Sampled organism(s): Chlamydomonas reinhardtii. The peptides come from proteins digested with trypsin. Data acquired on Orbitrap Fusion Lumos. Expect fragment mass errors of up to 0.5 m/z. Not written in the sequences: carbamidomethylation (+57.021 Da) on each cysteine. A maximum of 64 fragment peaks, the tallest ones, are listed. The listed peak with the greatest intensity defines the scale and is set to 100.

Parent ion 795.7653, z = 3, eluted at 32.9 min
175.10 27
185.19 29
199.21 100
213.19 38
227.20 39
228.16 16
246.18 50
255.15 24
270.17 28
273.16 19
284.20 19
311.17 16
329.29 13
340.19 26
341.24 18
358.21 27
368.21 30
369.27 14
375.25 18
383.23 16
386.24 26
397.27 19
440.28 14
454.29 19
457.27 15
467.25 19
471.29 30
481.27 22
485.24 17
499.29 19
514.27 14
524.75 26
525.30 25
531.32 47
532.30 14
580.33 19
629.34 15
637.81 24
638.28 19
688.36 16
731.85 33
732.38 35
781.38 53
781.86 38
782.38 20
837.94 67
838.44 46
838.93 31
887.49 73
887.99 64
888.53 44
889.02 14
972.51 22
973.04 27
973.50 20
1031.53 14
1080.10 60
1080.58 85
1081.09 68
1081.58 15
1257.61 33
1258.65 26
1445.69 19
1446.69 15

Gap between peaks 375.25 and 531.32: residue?
The residue matching the gap of 156.07 is arginine (R), residue mass 156.10.

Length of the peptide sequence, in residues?
23 residues long.

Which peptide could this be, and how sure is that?
ILGGTGIVIVSTPEGLMTDREAR
Confidence: near certain, 99%
Also possible: none close

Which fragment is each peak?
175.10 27 y1
185.19 29 ?
199.21 100 a2
213.19 38 ?
227.20 39 b2
228.16 16 ?
246.18 50 y2
255.15 24 ?
270.17 28 ?
273.16 19 ?
284.20 19 b3
311.17 16 ?
329.29 13 ?
340.19 26 ?
341.24 18 ?
358.21 27 y3-NH3
368.21 30 ?
369.27 14 ?
375.25 18 y3
383.23 16 ?
386.24 26 ?
397.27 19 ?
440.28 14 ?
454.29 19 ?
457.27 15 ?
467.25 19 ?
471.29 30 a6
481.27 22 b6-H2O
485.24 17 ?
499.29 19 b6
514.27 14 y4-NH3
524.75 26 y9²⁺
525.30 25 ?
531.32 47 y4
532.30 14 y4+i
580.33 19 ?
629.34 15 ?
637.81 24 y11²⁺
638.28 19 ?
688.36 16 y12²⁺
731.85 33 y13²⁺
732.38 35 ?
781.38 53 y14²⁺
781.86 38 ?
782.38 20 ?
837.94 67 y15²⁺
838.44 46 ?
838.93 31 ?
887.49 73 y16²⁺
887.99 64 ?
888.53 44 ?
889.02 14 ?
972.51 22 y18²⁺
973.04 27 ?
973.50 20 ?
1031.53 14 y9-NH3
1080.10 60 y21²⁺
1080.58 85 ?
1081.09 68 ?
1081.58 15 ?
1257.61 33 ?
1258.65 26 ?
1445.69 19 y13-NH3
1446.69 15 y13-NH3+i

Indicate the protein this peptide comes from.
Small ribosomal subunit protein uS8c (rps8, P59775), residues 106 to 128.

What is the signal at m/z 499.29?
That peak, m/z 499.29, is b6: the first 6 residues (ILGGTG), charge 1+.